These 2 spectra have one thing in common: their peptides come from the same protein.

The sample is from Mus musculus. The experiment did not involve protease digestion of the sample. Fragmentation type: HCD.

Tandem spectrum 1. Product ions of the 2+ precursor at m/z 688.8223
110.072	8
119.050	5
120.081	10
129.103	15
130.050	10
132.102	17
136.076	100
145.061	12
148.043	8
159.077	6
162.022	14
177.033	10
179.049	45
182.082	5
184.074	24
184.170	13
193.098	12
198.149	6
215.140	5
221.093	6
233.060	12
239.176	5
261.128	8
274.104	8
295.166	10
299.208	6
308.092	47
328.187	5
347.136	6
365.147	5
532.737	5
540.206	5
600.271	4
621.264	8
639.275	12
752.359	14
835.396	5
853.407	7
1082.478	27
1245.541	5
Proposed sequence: GEEHSVLTGDGYI - high
Explained peaks:
immonium H: 110.072
y1: 132.102
immonium Y: 136.076
a2: 159.077
GY-CO internal: 193.098
LT internal: 215.140
GY internal: 221.093
TGD internal: 274.104
y2: 295.166
b11-H2O(2+): 532.737
b5: 540.206
b6-H2O: 621.264
b6: 639.275
b7: 752.359
b8-H2O: 835.396
b8: 853.407
b11: 1082.478
b12: 1245.541

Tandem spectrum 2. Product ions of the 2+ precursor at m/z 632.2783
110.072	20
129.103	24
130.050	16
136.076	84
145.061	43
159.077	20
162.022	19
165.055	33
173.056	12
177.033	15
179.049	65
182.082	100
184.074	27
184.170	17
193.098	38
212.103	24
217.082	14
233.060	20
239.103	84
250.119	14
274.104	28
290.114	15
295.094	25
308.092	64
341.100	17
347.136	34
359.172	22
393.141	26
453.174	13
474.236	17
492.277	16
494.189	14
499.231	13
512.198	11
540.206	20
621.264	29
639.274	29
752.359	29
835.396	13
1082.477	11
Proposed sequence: GEEHSVLTGDGY - high
Explained peaks:
immonium H: 110.072
immonium Y: 136.076
GD-CO internal: 145.061
a2: 159.077
GD internal: 173.056
y1: 182.082
y2: 239.103
TGD internal: 274.104
y4-H2O: 393.141
b4: 453.174
y5-H2O: 494.189
y5: 512.198
b5: 540.206
b6-H2O: 621.264
b6: 639.274
b7: 752.359
b8-H2O: 835.396
b11: 1082.477

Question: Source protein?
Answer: Lysosomal acid lipase/cholesteryl ester hydrolase (Lipa, Q9Z0M5).

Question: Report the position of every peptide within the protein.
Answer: GEEHSVLTGDGY (46-57), GEEHSVLTGDGYI (46-58).

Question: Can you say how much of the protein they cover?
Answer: Coverage: 13 of 397 residues, 3%.